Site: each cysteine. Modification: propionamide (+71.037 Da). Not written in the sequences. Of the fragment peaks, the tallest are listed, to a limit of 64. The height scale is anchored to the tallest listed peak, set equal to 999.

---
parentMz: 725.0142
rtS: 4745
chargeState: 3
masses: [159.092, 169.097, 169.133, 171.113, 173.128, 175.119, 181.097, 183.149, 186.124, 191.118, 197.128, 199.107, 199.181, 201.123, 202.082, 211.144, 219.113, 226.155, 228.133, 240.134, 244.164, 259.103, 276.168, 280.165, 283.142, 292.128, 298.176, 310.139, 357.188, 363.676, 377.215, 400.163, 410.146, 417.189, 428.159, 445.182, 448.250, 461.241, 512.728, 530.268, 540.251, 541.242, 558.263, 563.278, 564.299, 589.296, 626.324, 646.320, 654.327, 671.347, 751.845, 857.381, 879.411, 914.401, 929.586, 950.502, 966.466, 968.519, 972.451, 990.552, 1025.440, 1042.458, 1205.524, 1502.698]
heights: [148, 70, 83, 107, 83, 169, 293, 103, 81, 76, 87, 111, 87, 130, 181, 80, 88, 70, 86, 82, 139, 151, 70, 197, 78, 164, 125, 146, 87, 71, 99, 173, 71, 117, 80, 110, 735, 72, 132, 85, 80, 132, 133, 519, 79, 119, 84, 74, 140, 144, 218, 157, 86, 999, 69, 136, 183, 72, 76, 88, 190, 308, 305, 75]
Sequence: SNGWILPTVYQGMYN[+0.9840]ATTR
P(correct): 99%
Competing matches: nothing close
Modifications: deamidation on N15
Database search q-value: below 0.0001
Measured neutral mass: 2172.021 Da
Residues whose order the peaks leave open: S1-N2, P7-V9
Labelled peaks: W immonium = 159.092, internal PT-CO = 171.113, internal TV-CO = 173.128, y1 = 175.119, internal PT-H2O = 181.097, internal LP-CO = 183.149, internal PT = 199.107, internal TV = 201.123, b2 = 202.082, internal LP = 211.144, b3 = 259.103, y2 = 276.168, internal PTV-H2O = 280.165, internal YQ = 292.128, internal PTV = 298.176, y6 2+ = 363.676, y3 = 377.215, a4 = 417.189, b4-NH3 = 428.159, b4 = 445.182, y4 = 448.250, internal PTVY = 461.241, y9-H2O 2+ = 512.728, a5 = 530.268, b5-H2O = 540.251, b5-NH3 = 541.242, b5 = 558.263, y5 = 563.278, internal PTVYQ = 589.296, internal PTVYQG = 646.320, b6-NH3 = 654.327, b6 = 671.347, y13 2+ = 751.845, y7 = 857.381, y8 = 914.401, b9-H2O = 950.502, b9 = 968.519, y9-NH3 = 1025.440, y9 = 1042.458, y10 = 1205.524, y13 = 1502.698

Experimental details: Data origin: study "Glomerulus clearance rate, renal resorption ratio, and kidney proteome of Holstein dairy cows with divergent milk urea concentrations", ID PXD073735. Organism: Bos taurus. The sample: strain: German Holstein; material: kidney cortex and medulla; medium: total mixed ration, 15% crude protein. The protease here was trypsin. Acquired on Q Exactive HF.